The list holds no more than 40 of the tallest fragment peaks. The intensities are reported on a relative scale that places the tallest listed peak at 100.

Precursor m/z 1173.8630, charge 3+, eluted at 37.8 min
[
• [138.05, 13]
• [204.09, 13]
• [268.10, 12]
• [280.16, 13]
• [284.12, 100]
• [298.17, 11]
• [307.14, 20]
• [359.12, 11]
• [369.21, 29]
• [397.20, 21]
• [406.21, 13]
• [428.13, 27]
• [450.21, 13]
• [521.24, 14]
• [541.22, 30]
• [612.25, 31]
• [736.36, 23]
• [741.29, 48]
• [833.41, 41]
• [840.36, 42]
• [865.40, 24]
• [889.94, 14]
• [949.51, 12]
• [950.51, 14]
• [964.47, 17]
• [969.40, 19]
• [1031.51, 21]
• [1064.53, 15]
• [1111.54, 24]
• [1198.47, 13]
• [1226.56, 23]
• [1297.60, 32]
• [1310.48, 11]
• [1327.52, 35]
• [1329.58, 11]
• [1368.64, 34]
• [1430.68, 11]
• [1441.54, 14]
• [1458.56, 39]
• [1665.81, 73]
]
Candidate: [+43.0058]-SHC[+57.0215]IAEVENDEMPADLPSLAADFVESKDVC[+57.0215]K
Certainty: highly likely
Modifications: carbamylation on the N-terminus, carbamidomethylation on C3 and carbamidomethylation on C30; Formula: C147H231N39O55S3; Monoisotopic mass: 3518.5640 Da; Error: +0.9 ppm; Intensity explained: 90%; Bond coverage: 22 of 30; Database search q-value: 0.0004; Source protein: Albumin (ALB, P02768); Location: 311-341; Taxon: Homo sapiens; Neutral mass: 3518.567 Da; Order taken from the database: S1-H2, N9-D10, P13-D15, P17-L19, S26-K27, C30-K31
What each peak is: b2 268.10; LPS-H2O internal 280.16; PAD internal 284.12; LPS internal 298.17; y2 307.14; END internal 359.12; PSLA internal 369.21; PADL internal 397.20; y3 406.21; b3 428.13; y4 521.24; b4 541.22; b5 612.25; y6 736.36; b6 741.29; y15(2+) 833.41; b7 840.36; y7 865.40; y16(2+) 889.94; y8 964.47; b8 969.40; y19(2+) 1031.51; y9 1111.54; b10 1198.47; y10 1226.56; y11 1297.60; b11-NH3 1310.48; b11 1327.52; y12 1368.64; b12-NH3 1441.54; b12 1458.56; y15 1665.81

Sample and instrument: Organism(s): Homo sapiens. Protease for the digest: trypsin. The measurements used Q Exactive HF as the mass spectrometer and HCD for fragmentation.